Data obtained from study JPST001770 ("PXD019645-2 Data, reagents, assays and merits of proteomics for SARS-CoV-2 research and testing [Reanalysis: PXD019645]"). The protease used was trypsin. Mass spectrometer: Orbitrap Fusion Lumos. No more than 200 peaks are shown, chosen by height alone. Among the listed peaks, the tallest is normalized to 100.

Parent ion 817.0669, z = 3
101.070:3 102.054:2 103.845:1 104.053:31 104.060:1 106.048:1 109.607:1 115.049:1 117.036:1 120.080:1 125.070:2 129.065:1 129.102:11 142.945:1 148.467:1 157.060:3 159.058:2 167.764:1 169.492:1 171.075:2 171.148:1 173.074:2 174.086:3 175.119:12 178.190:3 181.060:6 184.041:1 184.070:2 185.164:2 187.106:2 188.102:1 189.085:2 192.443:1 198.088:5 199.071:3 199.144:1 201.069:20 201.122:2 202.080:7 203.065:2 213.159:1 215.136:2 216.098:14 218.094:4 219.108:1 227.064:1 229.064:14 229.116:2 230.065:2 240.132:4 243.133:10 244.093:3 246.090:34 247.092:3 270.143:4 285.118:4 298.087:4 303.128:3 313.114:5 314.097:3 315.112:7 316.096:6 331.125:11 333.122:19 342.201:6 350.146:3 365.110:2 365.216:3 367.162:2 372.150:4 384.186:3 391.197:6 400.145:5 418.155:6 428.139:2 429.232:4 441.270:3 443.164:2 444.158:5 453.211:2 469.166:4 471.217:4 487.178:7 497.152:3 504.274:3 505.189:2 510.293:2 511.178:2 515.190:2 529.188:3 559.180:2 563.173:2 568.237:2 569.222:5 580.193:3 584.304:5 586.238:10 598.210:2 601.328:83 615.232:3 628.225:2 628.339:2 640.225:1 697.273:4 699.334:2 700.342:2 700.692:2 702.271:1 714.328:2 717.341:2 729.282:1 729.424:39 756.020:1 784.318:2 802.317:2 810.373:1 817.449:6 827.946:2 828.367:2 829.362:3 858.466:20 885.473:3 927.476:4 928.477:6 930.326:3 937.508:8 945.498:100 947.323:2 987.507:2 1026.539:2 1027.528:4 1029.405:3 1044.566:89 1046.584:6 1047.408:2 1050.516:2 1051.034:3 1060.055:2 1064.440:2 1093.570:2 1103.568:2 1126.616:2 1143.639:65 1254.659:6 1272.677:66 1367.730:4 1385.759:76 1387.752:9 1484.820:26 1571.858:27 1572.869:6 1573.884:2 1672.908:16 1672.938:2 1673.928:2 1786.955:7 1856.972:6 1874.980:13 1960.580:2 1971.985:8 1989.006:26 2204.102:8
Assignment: MNSQDSNTSVLEVVSEKPLSER (99%)
Calculated mass: 2448.1802 Da | Precursor error: -0.6 ppm | Bonds covered: 18 of 21 | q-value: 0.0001
Annotated peaks: y(8) = 945.498 | y(9) = 1044.566 | y(5) = 601.328 | y(12) = 1385.759 | y(11) = 1272.677 | y(10) = 1143.639 | y(6) = 729.424 | b(2) = 246.090 | Imm-M = 104.053 | y(14) = 1571.858 | y(13) = 1484.820 | y(18) = 1989.006 | y(7) = 858.466 | b(3) = 333.122 | y(15) = 1672.908 | int. SQ = 216.098 | b(2)-NH3 = 229.064 | y(1) = 175.119 | int. SQD = 331.125 | int. LE = 243.133 | y(20) = 2204.102 | y(18)-NH3 = 1971.985 | int. NS = 202.080 | b(3)-H2O = 315.112 | y(16) = 1786.955 | y(11)-H2O = 1254.659 | y(8)-NH3 = 928.477 | int. VLE = 342.201 | int. SQDS = 418.155 | y(14) M+1 = 1572.869 | b(3)-NH3 = 316.096 | y(17)-NH3 = 1856.972 | y(3) = 391.197 | int. SQD-H2O = 313.114 | b(4)-NH3 = 444.158 | int. SQ-H2O = 198.088 | y(5)-NH3 = 584.304 | a(2) = 218.094 | int. SVLE = 429.232 | int. SNT-H2O = 285.118 | y(16)-NH3++ = 885.473 | b(2) M+1 = 247.092 | int. NS-CO = 174.086 | int. VLEV = 441.270 | y(4) = 504.274 | Imm-Q = 101.070 | int. SNT = 303.128 | int. QD = 244.093 | y(6)++ = 365.216 | b(5)-NH3 = 559.180 | y(19)-NH3++ = 1050.516 | y(10)-NH3 = 1126.616 | b(10)-NH3 = 1047.408 | int. SV = 187.106 | int. TS = 189.085 | y(14) M+2 = 1573.884 | b(2)-NH3 M+1 = 230.065 | int. LS = 201.122 | Imm-E = 102.054 | int. NS-H2O = 184.070 | int. DS = 203.065 | int. VL-CO = 185.164 | int. TS-H2O = 171.075 | y(15)-H2O++ = 827.946 | int. EV = 229.116 | int. SQ-CO = 188.102 | int. VV-CO = 171.148 | int. VL = 213.159 | int. VV = 199.144